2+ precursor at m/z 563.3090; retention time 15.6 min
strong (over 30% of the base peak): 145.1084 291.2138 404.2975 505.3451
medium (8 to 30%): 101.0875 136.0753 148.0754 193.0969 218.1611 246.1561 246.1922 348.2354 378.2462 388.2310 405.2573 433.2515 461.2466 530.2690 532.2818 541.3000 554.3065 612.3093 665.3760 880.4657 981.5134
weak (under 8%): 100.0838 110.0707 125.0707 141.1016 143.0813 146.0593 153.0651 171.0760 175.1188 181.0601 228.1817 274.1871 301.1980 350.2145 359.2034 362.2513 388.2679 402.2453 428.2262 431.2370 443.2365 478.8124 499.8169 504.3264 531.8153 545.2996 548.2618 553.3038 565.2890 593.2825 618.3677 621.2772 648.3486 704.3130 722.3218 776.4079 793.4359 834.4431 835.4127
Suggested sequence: [iTRAQ4plex]-TSQC[Carbamidomethyl]TLK[iTRAQ4plex]
Estimated confidence: near certain, 99%
Modified residues: an iTRAQ 4-plex tag on the N-terminus, carbamidomethylation on C4 and an iTRAQ 4-plex tag on K7
Monoisotopic mass: 1124.6103 Da
Mass error: -6.1 ppm
Intensity explained: 53%
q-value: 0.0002
Protein: Apolipoprotein B-100 (APOB, P04114)
Location: 94-100
Organism: Homo sapiens
Precursor neutral mass: 1124.603 Da
Ions assigned: y1 291.2138; y2 404.2975; y3 505.3451; y4 665.3760; y5 793.4359; y6 880.4657; b1 246.1561; b3 461.2466; b4 621.2772; b5 722.3218; b6 835.4127; y1-NH3 274.1871; y4-NH3 648.3486; y5-NH3 776.4079; b3-H2O 443.2365; b5-H2O 704.3130; a1 218.1611; a3 433.2515; a4 593.2825; precursor-H2O^2+ 554.3065; whole tag 145.1084

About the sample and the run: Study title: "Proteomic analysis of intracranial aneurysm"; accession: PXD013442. The sample was taken from Homo sapiens. Recorded for this sample: material: brain vessel tissue; groups in itraq mix: control and three intracranial aneurysm subgroups (pooled). The proteins were cleaved with trypsin. Measured on LTQ Orbitrap (HCD).